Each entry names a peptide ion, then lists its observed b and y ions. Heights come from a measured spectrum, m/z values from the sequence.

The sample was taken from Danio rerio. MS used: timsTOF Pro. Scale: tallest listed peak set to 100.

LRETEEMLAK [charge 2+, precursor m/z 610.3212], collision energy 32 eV
218.15 (95) "y2"
270.19 (33) "b2"
331.23 (20) "y3"
399.24 (37) "b3"
462.27 (52) "y4"
500.28 (18) "b4"
591.32 (32) "y5"
629.33 (29) "b5"
720.36 (31) "y6"
758.37 (100) "b6"
821.41 (9) "y7"
889.41 (58) "b7"
950.45 (22) "y8"
1002.49 (39) "b8"
1073.53 (40) "b9"

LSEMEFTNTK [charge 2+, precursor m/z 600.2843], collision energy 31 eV
330.17 (66) "b3"
362.20 (21) "y3"
461.21 (95) "b4"
463.25 (100) "y4"
590.25 (19) "b5"
610.32 (84) "y5"
739.36 (65) "y6"
838.37 (18) "b7"
870.40 (69) "y7"
952.41 (60) "b8"
999.45 (37) "y8"
1086.48 (56) "y9"

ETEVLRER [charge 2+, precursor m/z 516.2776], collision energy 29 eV
304.16 (91) "y2"
360.14 (69) "b3"
459.21 (52) "b4"
460.26 (62) "y3"
573.35 (100) "y4"
672.42 (47) "y5"
728.39 (59) "b6"
801.46 (69) "y6"
857.44 (53) "b7"
902.51 (59) "y7"

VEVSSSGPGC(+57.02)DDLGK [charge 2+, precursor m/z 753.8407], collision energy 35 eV
229.12 (79) "b2"
317.22 (79) "y3"
328.19 (91) "b3"
415.22 (73) "b4"
432.25 (38) "y4"
502.25 (53) "b5"
547.27 (82) "y5"
589.28 (53) "b6"
646.30 (58) "b7"
707.30 (61) "y6"
764.32 (38) "y7"
800.38 (48) "b9"
861.38 (100) "y8"
918.40 (94) "y9"
960.41 (29) "b10"
1005.43 (36) "y10"
1092.46 (74) "y11"
1179.49 (61) "y12"
1278.56 (21) "y13"

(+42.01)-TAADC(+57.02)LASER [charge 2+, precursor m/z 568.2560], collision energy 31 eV
215.10 (16) "b2"
286.14 (24) "b3"
304.16 (17) "y2"
391.19 (56) "y3"
401.17 (42) "b4"
462.23 (100) "y4"
561.20 (23) "b5"
575.31 (83) "y5"
735.35 (55) "y6"
832.35 (17) "b8"
850.37 (41) "y7"
921.41 (26) "y8"
992.45 (13) "y9"

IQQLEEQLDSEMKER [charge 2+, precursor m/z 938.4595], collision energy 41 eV
242.15 (96) "b2"
304.16 (100) "y2"
370.21 (64) "b3"
432.26 (73) "y3"
483.29 (66) "b4"
563.30 (75) "y4"
612.34 (73) "b5"
741.38 (68) "b6"
779.37 (86) "y6"
869.44 (34) "b7"
894.40 (20) "y7"
982.52 (32) "b8"
1007.48 (45) "y8"
1097.55 (36) "b9"
1264.58 (18) "y10"
1506.71 (38) "y12"

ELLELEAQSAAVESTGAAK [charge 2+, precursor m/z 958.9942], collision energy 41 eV
243.13 (18) "b2"
289.19 (24) "y3"
346.21 (18) "y4"
356.22 (12) "b3"
447.26 (35) "y5"
485.26 (55) "b4"
534.29 (47) "y6"
598.34 (100) "b5"
663.33 (67) "y7"
727.39 (45) "b6"
762.40 (50) "y8"
798.42 (55) "b7"
833.44 (55) "y9"
904.47 (36) "y10"
926.48 (20) "b8"
991.51 (61) "y11"
1013.51 (11) "b9"
1084.55 (4) "b10"
1119.56 (14) "y12"
1155.59 (5) "b11"
1190.60 (38) "y13"
1254.66 (25) "b12"
1319.64 (14) "y14"
1432.73 (4) "y15"

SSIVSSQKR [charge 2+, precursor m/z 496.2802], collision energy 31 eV
288.16 (9) "b3"
303.21 (6) "y2"
387.22 (2) "b4"
431.27 (4) "y3"
518.30 (10) "y4"
605.34 (100) "y5"
704.40 (43) "y6"
817.49 (13) "y7"
904.52 (2) "y8"

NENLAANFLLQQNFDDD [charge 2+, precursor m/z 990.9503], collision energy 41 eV
244.09 (58) "b2"
358.14 (44) "b3"
364.10 (63) "y3"
471.22 (50) "b4"
511.17 (38) "y4"
542.26 (37) "b5"
613.29 (61) "b6"
625.21 (52) "y5"
727.34 (9) "b7"
753.27 (100) "y6"
874.41 (35) "b8"
881.33 (41) "y7"
987.49 (22) "b9"
994.41 (19) "y8"
1100.57 (54) "b10"
1107.50 (20) "y9"
1228.63 (8) "b11"
1254.56 (18) "y10"
1356.69 (20) "b12"
1368.61 (13) "y11"

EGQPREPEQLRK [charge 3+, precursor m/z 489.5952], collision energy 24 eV
272.68 (5) "y4++"
303.21 (10) "y2"
315.13 (11) "b3"
349.17 (10) "b6++"
385.73 (21) "y6++"
416.30 (15) "y3"
450.25 (11) "y7++"
528.30 (9) "y8++"
544.36 (10) "y4"
568.28 (14) "b5"
576.83 (100) "y9++"
640.86 (10) "y10++"
660.84 (9) "b11++"
669.37 (15) "y11++"
673.40 (23) "y5"
697.33 (9) "b6"
770.45 (8) "y6"
794.38 (6) "b7"
899.49 (8) "y7"
923.42 (8) "b8"
1051.48 (5) "b9"

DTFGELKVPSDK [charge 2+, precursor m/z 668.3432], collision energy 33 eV
349.17 (44) "y3"
364.15 (6) "b3"
421.17 (6) "b4"
446.22 (100) "y4"
545.29 (46) "y5"
550.21 (18) "b5"
663.30 (15) "b6"
673.39 (31) "y6"
786.47 (47) "y7"
791.39 (7) "b7"
890.46 (38) "b8"
915.51 (24) "y8"
972.54 (19) "y9"
1119.60 (26) "y10"
1189.57 (15) "b11"

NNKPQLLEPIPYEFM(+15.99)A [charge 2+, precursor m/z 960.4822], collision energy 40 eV
357.19 (11) "b3"
384.16 (99) "y3"
513.20 (29) "y4"
676.26 (13) "y5"
695.38 (11) "b6"
773.32 (32) "y6"
808.47 (100) "b7"
886.40 (54) "y7"
937.51 (12) "b8"
983.45 (72) "y8"
1112.50 (65) "y9"
1147.65 (60) "b10"
1536.81 (32) "b13"
1683.87 (13) "b14"

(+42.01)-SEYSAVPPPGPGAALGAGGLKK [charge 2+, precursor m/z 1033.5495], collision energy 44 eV
259.09 (23) "b2"
275.21 (23) "y2"
422.16 (42) "b3"
445.31 (32) "y4"
502.33 (24) "y5"
509.19 (100) "b4"
573.37 (30) "y6"
580.22 (71) "b5"
630.39 (41) "y7"
679.29 (77) "b6"
743.48 (14) "y8"
776.35 (6) "b7"
814.51 (19) "y9"
873.40 (7) "b8"
1039.63 (12) "y12"
1290.75 (6) "y15"
1387.81 (34) "y16"